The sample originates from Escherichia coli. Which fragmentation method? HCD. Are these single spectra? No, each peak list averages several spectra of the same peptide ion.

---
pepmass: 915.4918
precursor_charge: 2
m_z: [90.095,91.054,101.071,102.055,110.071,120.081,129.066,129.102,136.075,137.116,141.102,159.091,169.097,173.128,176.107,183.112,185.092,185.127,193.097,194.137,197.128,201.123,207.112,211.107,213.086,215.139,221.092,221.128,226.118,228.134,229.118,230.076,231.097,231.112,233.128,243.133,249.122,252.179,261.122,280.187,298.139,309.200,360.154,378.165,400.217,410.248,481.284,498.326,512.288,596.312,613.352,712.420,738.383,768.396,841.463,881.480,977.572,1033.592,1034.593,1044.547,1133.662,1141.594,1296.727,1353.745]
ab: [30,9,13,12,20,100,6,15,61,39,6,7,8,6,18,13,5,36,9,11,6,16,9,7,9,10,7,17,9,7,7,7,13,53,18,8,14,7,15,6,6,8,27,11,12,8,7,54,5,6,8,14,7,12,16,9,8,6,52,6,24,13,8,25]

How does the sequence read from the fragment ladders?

Precursor neutral mass is 1828.969 Da (m/z 915.4918, charge state 2+).

The y ladder begins at 19.018 (water plus a proton) and is read from the C-terminus:
y1 185.127: +166.109 = R(+10.01)
y? 498.326: +313.199 = a gap that this step does not resolve
y? 613.352: +115.026 = D
y? 712.420: +99.068 = V
y? 841.463: +129.043 = E
y? 977.572: +136.109 = K(+8.01)
y? 1034.593: +57.021 = G
y? 1133.662: +99.069 = V
y? 1296.727: +163.065 = Y
y? 1353.745: +57.018 = G
From the last y ion to the intact peptide (MH+): 476.23 = a gap that this step does not resolve

Stepping through the b ions from the N-terminus, beginning from a proton (1.007):
b2 249.122: +248.115 = possibly F + T
b3 378.165: +129.043 = E

Joining the ladders at b 378.165 and y 1353.745: 99.07 = V

Putting the steps together: {248.115}EVGYVGK[Label:13C(6)15N(2)]EVD{313.199}R[Label:13C(6)15N(4)]. This is not a full sequence.

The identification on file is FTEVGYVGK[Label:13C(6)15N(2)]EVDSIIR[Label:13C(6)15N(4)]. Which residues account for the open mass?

FT accounts for the 248.115 gap (calc. 248.116).
SII accounts for the 313.199 gap (calc. 313.200).
The peptide's calculated mass is 1828.969 Da.

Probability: 99%
Assignments: 102.055: imm. E, 120.081: imm. F, 136.075: imm. Y, 173.128: int(SI-CO), 183.112: int(SI-H2O), 185.127: y1, 193.097: int(GY-CO), 194.137: int(GK[Label:13C(6)15N(2)]), 201.123: int(SI), 211.107: int(EV-H2O), 213.086: int(TE-H2O), 221.092: int(GY), 221.128: a2, 229.118: int(EV), 231.097: int(TE), 231.112: b2-H2O, 249.122: b2, 360.154: b3-H2O, 378.165: b3, 498.326: y4, 613.352: y5, 712.420: y6, 841.463: y7, 977.572: y8, 1034.593: y9, 1133.662: y10, 1296.727: y11, 1353.745: y12